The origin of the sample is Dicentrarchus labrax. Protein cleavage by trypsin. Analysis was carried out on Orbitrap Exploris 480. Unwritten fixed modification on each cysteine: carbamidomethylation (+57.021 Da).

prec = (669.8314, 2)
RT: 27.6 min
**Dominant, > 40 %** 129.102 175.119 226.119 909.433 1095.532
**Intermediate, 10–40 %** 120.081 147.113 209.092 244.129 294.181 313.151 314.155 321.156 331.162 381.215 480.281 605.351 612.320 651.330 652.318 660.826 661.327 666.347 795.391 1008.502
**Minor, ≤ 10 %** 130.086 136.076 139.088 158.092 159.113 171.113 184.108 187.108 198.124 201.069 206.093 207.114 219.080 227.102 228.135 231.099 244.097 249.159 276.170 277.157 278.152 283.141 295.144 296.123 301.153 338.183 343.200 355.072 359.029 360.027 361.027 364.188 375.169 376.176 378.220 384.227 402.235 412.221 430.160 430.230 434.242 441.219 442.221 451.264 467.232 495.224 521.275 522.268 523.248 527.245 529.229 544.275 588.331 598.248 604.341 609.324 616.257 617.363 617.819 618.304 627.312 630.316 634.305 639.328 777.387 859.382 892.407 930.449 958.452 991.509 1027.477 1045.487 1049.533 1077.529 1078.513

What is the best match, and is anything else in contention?
DKSVNEGEVSFK
Confidence in the match: high

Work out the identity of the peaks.
120.081: immonium F, 129.102: y1-H2O, 130.086: y1-NH3, 147.113: y1, 159.113: internal SV-CO, 187.108: internal SV, 226.119: b2-H2O, 227.102: b2-NH3, 244.129: b2, 276.170: y2-H2O, 277.157: y2-NH3, 283.141: internal SVN-H2O, 294.181: y2, 301.153: internal SVN, 313.151: b3-H2O, 331.162: b3, 364.188: y3-NH3, 381.215: y3, 402.235: a4, 412.221: b4-H2O, 430.160: internal NEGE, 430.230: b4, 480.281: y4, 523.248: b10++, 527.245: b5-NH3, 544.275: b5, 609.324: y5, 612.320: y11++, 660.826: precursor-H2O++, 661.327: precursor-H2O++ iso1, 666.347: y6, 777.387: y7-H2O, 795.391: y7, 859.382: b8, 892.407: y8-NH3, 909.433: y8, 958.452: b9, 1008.502: y9, 1027.477: b10-H2O, 1045.487: b10, 1077.529: y10-H2O, 1078.513: y10-NH3, 1095.532: y10

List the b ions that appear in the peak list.
b2, b3, b4, b5, b8, b9 and b10.